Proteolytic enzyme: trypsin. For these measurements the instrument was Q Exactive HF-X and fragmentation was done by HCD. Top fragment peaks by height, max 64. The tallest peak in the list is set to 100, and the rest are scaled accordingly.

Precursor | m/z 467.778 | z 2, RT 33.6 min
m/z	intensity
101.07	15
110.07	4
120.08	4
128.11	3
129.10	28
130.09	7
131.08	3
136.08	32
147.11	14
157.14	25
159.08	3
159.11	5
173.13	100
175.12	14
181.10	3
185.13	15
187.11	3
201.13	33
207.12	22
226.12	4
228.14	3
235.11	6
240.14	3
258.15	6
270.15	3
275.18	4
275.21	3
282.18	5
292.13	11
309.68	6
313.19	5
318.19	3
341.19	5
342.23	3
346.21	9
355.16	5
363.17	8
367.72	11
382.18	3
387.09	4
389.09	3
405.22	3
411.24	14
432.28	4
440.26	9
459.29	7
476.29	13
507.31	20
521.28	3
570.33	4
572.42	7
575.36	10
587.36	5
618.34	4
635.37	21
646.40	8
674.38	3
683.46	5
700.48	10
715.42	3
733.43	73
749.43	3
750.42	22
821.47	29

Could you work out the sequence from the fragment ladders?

The 2+ precursor ion, m/z 467.778, has neutral mass 933.541 Da.

y ions: C-terminus first, starting mass water plus a proton (19.018):
y1 147.11: +128.09 = K
y2 275.18: +128.07 = Q
y3 346.21: +71.03 = A
y5 587.36: +241.15 = maybe L/I + Q; order not shown
y6 750.42: +163.06 = Y
y7 821.47: +71.05 = A
Step from the last y ion to MH+: 113.08 = L/I

From these steps alone: LAY<gap 241.15>AQK. Mass does not tell L from I, so L stands for either.

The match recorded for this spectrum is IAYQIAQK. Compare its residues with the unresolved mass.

241.15: QI, 241.143 by calculation
The whole peptide comes to 933.528 Da, against 933.541 measured.

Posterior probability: 0.99
Peak labels: 101.07: imm. Q; 129.10: y(1)-18; 130.09: y(1)-17; 136.08: imm. Y; 147.11: y(1); 157.14: a(2); 185.13: b(2); 258.15: y(2)-17; 275.18: y(2); 313.19: int(QIA); 346.21: y(3); 363.17: int(AYQ); 405.22: int(YQI); 570.33: y(5)-17; 587.36: y(5); 750.42: y(6); 821.47: y(7)
Probably co-isolated: TVSAVTISR [z=2] - 175.12: y(1); 201.13: b(2); 476.29: y(4); 575.36: y(5); 646.40: y(6); 733.43: y(7)